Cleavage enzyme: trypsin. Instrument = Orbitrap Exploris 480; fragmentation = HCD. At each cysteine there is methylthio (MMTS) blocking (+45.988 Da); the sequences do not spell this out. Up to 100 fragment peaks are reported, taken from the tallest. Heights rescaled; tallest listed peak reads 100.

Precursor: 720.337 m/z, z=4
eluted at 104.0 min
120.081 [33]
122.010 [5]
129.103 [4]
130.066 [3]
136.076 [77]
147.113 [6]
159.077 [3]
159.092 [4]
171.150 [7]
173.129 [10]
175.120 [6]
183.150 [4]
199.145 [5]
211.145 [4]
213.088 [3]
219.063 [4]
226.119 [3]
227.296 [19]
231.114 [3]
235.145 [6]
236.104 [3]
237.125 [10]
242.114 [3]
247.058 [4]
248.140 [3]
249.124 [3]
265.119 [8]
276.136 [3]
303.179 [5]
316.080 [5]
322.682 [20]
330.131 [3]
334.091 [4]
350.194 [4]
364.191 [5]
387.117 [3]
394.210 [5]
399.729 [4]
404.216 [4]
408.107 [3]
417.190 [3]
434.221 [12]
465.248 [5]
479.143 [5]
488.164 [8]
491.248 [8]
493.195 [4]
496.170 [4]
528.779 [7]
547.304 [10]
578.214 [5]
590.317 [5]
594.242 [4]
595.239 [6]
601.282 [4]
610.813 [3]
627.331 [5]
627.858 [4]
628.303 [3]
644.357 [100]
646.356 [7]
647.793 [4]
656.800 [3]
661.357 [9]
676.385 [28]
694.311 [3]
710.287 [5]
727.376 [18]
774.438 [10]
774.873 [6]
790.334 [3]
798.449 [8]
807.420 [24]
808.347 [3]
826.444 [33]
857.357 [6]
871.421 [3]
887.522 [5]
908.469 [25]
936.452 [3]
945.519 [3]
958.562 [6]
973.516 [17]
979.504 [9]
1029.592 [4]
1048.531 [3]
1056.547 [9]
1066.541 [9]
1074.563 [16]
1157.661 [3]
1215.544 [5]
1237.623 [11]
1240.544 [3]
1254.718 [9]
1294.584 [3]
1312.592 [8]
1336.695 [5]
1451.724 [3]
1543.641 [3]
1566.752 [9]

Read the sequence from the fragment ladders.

With a charge of 4+, the precursor at m/z 720.337 amounts to 2877.319 Da as a neutral molecule.

In the y series, reading runs from the C-terminus and begins at water plus a proton (19.018):
y1 175.120: +156.102 = R
y2 303.179: +128.059 = Q
y3 434.221: +131.042 = M
y4 547.304: +113.083 = L/I
y5 644.357: +97.053 = P
y6 807.420: +163.063 = Y
y7 908.469: +101.049 = T
y8 979.504: +71.035 = A
y9 1066.541: +87.037 = S
y10 1215.544: +149.003 = C(+45.99)
y11 1312.592: +97.048 = P
Delta mass, final y ion to intact peptide (MH+): 1565.73 = a gap, not read here

b ladder as read from the N-terminus, with a proton (1.007) as the base:
b2 199.145: +198.138 = a gap consistent with V + V
b ion 727.376: +528.231 = a gap, not read here
b ion 826.444: +99.068 = V
b ion 973.516: +147.072 = F
b ion 1074.563: +101.047 = T
b ion 1237.623: +163.060 = Y
b ion 1336.695: +99.072 = V
b ion 1451.724: +115.029 = D
b ion 1566.752: +115.028 = D

What the steps support is {198.138}{528.231}VFTYVDDPCSATYPLMQR; they leave the rest open. L is written for L/I.

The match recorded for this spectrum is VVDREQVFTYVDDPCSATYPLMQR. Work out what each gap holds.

198.138 Da is VV, whose residues add up to 198.137.
528.231 Da is DREQ, whose residues add up to 528.229.
Peptide mass: 2877.314 Da (calculated).

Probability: 99%
Fragment ions: 175.120 y1 | 303.179 y2 | 434.221 y3 | 547.304 y4 | 644.357 y5 | 322.682 y5++ | 807.420 y6 | 404.216 y6++ | 908.469 y7 | 979.504 y8 | 1066.541 y9 | 1215.544 y10 | 1312.592 y11 | 656.800 y11++ | 199.145 b2 | 727.376 b6 | 364.191 b6++ | 826.444 b7 | 973.516 b8 | 1074.563 b9 | 1237.623 b10 | 1336.695 b11 | 1451.724 b12 | 1566.752 b13 | 417.190 y3-NH3 | 627.331 y5-NH3 | 1048.531 y9-H2O | 1294.584 y11-H2O | 647.793 y11-H2O++ | 1056.547 b9-H2O | 528.779 b9-H2O++ | 774.873 b13-H2O++ | 171.150 a2 | 798.449 a7 | 945.519 a8 | 159.077 internal SA | 183.150 internal PL-CO | 211.145 internal PL | 213.088 internal DP | 219.063 internal PC-CO | 231.114 internal FT-H2O | 237.125 internal TY-CO | 247.058 internal PC | 249.124 internal FT | 265.119 internal TY | 316.080 internal PCS-H2O | 330.131 internal VDD | 334.091 internal PCS | 493.195 internal YVDD | 120.081 imm. F | 136.076 imm. Y